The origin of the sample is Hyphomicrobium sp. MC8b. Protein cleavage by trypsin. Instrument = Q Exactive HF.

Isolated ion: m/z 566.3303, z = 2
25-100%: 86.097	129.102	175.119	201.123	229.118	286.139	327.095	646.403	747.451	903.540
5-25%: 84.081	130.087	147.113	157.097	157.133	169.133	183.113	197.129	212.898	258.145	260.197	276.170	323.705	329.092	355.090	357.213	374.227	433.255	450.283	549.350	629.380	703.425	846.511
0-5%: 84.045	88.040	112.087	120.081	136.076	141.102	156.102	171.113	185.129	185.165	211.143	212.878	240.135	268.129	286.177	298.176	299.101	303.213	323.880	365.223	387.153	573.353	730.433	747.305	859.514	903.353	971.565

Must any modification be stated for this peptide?
Modifications to report: none.

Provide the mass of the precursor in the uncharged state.
First m/z − 1.00728, then × 2: 1130.646 Da.

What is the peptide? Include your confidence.
#1 DLGVTPVFKR (prob. 99%)

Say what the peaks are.
mz,ion
201.123,a2
646.403,y5
86.097,imm. L/I
286.139,b3
229.118,b2
129.102,int GV-CO
747.451,y6
903.540,y8
175.119,y1
84.081,imm. K-NH3
323.705,y5²⁺
258.145,a3
157.097,int GV
450.283,y3
374.227,y6²⁺
433.255,y3-NH3
169.133,int PV-CO
846.511,y7
549.350,y4
197.129,int PV
276.170,int FK
629.380,y5-NH3
298.176,int VTP
171.113,int LG
365.223,y6-H2O²⁺
112.087,imm. R-NH3
88.040,a1
303.213,y2
268.129,b3-H2O
120.081,imm. F

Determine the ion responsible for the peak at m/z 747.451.
You are looking at y6 at m/z 747.451, which corresponds to the last 6 residues (TPVFKR), charge 1+.

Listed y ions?
y1, y2, y3, y4, y5, y6, y7 and y8.

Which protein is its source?
Carbamoyl phosphate synthase large chain (carB, N0B6J0, Hyphomicrobium denitrificans), residues 520 to 529.

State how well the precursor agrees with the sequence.
The deviation from the calculated m/z of 566.3297 is +1.1 ppm.